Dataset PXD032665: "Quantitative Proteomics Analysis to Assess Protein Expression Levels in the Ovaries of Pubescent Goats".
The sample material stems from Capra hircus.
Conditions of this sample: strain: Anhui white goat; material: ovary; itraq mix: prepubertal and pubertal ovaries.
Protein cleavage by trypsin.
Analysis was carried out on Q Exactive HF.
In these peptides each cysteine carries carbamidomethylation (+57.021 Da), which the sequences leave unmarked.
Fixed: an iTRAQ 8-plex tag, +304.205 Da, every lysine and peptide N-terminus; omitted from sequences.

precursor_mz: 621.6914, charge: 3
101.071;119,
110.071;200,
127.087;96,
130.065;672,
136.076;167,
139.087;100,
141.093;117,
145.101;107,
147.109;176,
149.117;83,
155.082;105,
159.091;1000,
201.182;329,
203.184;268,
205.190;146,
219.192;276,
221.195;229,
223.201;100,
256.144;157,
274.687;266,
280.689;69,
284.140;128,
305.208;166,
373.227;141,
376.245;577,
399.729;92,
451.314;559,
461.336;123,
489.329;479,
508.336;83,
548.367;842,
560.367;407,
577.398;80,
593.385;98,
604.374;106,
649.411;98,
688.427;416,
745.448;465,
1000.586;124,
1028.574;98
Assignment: ALAQGPWWTPK
Assignment confidence: 99%
Precursor mass error: -7.5 ppm
Share of listed intensity explained: 60%
Bond coverage: 9 of 10
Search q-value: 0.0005
Observed mass: 1862.052 Da
Identified fragments: 159.091: immonium W, 548.367: y2, 376.245: b1, 451.314: y1, 489.329: b2, 745.448: b5, 688.427: b4, 560.367: b3, 274.687: y2++, 305.208: cleaved tag, 1000.586: a7, 461.336: a2, 101.071: immonium Q, 155.082: internal GP, 1028.574: b7, 649.411: y3, 127.087: internal GP-CO